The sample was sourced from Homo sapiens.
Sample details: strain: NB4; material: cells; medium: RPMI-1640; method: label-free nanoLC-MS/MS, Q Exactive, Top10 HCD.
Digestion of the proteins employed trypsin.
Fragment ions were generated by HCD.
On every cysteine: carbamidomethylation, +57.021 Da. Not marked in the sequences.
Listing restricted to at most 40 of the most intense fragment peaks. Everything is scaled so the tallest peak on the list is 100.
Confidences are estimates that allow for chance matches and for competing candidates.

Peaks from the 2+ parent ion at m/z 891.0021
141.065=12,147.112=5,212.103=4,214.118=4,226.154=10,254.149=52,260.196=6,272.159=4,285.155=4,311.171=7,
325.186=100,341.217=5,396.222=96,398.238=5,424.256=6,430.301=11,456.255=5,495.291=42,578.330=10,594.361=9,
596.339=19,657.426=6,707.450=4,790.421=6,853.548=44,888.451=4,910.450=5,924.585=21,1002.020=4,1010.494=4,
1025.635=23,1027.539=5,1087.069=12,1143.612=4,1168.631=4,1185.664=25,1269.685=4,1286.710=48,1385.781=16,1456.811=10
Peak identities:
y1 +K: 147.112
y2 +I: 260.196
y4 +AV: 430.301
y6 +NI: 657.426
y8 +PV: 853.548
y9 +A: 924.585
y10 +T: 1025.635
y11 +C: 1185.664
y12 +T: 1286.710
y13 +V: 1385.781
y14 +A: 1456.811
b1 +(carb)-P: 141.065
b2 +L: 254.149
b3 +A: 325.186
b4 +A: 396.222
b5 +V: 495.291
b6 +T: 596.339
y11-NH3: 1168.631
y12-NH3: 1269.685
b6-H2O: 578.330
b9-H2O: 910.450
a2: 226.154
internal-VN: 214.118
internal-AVT: 272.159
internal-PVN: 311.171
internal-VNIA: 398.238
internal-PVNI: 424.256
internal-PVNIAV: 594.361
Interpretation: (carb)-PLAAVTCTAPVNIAVIK (prob. 99%)
Elemental formula: C79H137N21O23S
Monoisotopic mass: 1779.9917 Da
Error: -1.1 ppm
Explained intensity: 91%
Protein's organism: Homo sapiens
Observed mass: 1779.990 Da
Order not shown by the fragments: P10-V11, N12-I13, A14-V15